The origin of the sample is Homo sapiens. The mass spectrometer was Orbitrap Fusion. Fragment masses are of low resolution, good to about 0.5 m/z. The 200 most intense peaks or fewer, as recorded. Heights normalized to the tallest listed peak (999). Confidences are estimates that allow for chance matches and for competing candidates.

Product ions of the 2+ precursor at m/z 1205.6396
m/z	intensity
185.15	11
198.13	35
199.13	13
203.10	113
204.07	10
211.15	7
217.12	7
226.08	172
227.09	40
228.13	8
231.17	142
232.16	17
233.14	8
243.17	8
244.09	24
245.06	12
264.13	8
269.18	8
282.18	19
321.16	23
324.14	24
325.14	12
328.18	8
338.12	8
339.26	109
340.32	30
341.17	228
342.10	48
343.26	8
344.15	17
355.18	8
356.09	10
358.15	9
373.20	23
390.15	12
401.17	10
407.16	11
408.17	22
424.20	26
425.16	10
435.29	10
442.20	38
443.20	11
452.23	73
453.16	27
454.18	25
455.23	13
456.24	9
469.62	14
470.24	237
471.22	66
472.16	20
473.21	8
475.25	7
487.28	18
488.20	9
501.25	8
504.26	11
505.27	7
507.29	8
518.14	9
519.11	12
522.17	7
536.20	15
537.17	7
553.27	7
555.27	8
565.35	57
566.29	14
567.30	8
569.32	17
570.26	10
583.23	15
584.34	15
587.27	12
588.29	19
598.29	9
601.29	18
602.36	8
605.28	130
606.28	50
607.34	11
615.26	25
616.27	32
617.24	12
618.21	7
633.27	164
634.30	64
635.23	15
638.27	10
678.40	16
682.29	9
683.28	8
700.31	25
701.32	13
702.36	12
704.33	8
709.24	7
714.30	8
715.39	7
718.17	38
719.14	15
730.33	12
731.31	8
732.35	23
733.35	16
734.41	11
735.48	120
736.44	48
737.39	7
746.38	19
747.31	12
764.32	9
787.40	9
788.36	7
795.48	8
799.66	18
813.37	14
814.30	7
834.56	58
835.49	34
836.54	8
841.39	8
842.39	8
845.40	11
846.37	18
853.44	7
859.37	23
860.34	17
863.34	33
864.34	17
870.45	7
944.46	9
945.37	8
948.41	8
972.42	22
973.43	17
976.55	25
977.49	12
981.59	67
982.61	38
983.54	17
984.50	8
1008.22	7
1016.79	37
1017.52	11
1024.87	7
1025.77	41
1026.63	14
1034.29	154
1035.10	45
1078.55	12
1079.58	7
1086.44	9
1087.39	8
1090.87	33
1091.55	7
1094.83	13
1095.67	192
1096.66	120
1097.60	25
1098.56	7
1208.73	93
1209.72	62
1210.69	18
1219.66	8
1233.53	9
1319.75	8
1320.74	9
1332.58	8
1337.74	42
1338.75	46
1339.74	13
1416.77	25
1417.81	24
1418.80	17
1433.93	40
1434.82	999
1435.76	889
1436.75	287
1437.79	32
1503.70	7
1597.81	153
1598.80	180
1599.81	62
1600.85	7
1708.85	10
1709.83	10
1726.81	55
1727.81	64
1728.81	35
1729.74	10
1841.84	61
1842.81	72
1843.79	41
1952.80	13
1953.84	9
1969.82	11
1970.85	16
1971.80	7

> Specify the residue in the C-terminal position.
Arginine, written R.

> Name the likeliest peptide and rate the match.
1) VMIPQDEYPEINFVGLLIGPR[Label:13C(6)15N(4)], confident

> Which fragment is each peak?
203.10: a2
231.17: b2
321.16: y3-18
339.26: y3
424.20: b4-17
425.16: b4-17 13C
452.23: y4
453.16: y4 13C
565.35: y5
566.29: y5 13C
605.28: y11^2
735.48: y7
736.44: y7 13C
834.56: y8
835.49: y8 13C
981.59: y9
982.61: y9 13C
1034.29: y18^2
1095.67: y10
1096.66: y10 13C
1208.73: y11
1209.72: y11 13C
1337.74: y12
1416.77: y13-18
1434.82: y13
1435.76: y13 13C
1597.81: y14
1598.80: y14 13C
1726.81: y15
1727.81: y15 13C
1841.84: y16
1842.81: y16 13C

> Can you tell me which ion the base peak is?
m/z 1434.82 is y13: the last 13 residues (PEINFVGLLIGPR), charge 1+.

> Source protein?
Splicing factor 1 (SF1, Q15637), residues 140 to 160.

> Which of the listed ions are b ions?
b2.

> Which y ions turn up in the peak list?
y3, y4, y5, y7, y8, y9, y10, y11, y12, y13, y14, y15, y16 and y18.